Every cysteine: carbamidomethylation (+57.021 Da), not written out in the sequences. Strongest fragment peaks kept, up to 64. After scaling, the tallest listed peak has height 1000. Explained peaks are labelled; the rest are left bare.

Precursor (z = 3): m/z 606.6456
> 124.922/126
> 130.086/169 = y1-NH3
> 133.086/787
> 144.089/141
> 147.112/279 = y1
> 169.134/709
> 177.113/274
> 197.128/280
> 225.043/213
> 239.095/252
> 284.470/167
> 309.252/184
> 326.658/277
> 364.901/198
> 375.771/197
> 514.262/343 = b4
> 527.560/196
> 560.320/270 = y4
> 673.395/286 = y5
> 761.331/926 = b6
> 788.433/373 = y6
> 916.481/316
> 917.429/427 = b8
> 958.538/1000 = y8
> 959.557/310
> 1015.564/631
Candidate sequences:
1) RDELCSVGLDLWQVK - 0.99
Theoretical neutral mass: 1816.9142 Da; Precursor error: +0.4 ppm; Explained intensity: 44%; Bond coverage: 8 of 14; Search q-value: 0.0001; Source protein: Calreticulin (LOC113502294, A0A7E5WGW4); Location: 308-322; Organism: Trichoplusia ni; Stretches of unproven order: R1-L4, C5-S6, W12-V14

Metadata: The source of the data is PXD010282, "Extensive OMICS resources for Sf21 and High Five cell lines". Species listed for the study: Spodoptera frugiperda and Trichoplusia ni. The sample: strain: High Five; material: cells; extract: tryptic peptides, high pH reversed-phase prefractionated; method: MaxQuant Andromeda peak list, HCD FTMS. Digested with trypsin. Peaks come from MaxQuant's processed lists, in which most multiply charged fragments are given as 1+.